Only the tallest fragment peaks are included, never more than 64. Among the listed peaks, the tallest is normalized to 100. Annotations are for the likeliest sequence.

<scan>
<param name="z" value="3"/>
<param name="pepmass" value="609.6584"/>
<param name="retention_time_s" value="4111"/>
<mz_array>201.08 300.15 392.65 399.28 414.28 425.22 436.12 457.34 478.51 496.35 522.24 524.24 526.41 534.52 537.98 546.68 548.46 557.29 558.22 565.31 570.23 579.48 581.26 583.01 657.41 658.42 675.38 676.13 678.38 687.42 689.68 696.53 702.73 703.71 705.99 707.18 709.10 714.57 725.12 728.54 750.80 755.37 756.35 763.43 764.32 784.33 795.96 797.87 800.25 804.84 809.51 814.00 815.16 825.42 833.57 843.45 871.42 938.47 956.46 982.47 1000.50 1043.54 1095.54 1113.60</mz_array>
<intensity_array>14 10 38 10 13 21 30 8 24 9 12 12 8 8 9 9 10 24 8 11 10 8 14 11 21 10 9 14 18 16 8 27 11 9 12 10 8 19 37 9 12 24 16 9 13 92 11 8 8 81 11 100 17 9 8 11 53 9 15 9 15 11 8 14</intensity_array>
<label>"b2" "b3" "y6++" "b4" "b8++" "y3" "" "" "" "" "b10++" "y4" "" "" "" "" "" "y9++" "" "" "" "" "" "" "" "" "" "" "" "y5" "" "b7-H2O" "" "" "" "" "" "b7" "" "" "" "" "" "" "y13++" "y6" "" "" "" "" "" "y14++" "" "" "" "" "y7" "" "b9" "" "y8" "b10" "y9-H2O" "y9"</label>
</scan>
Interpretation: TVVVTTILESPYVM[Oxidation]MK (0.50); or TVVVTTILESPYVMM[Oxidation]K (0.50)
Localization is not certain.
Observed mass: 1825.953 Da

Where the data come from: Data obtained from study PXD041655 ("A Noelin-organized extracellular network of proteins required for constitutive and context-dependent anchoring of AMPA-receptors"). Organisms in this study: Mus musculus and Rattus norvegicus. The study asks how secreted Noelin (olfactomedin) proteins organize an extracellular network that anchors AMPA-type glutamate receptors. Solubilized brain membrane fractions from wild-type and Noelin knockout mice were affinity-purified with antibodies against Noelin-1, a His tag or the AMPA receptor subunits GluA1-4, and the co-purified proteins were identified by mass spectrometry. Experimental condition: method: Orbitrap Elite, nanoLC-MS/MS, CID top-10, positive; genotype: Noelin-1/2/3 triple knockout; treatment: affinity purification with anti-GluA1-4 antibody mix. The digest was prepared with trypsin. Fragmentation = CID. Fragment masses are of low resolution, good to about 0.5 m/z.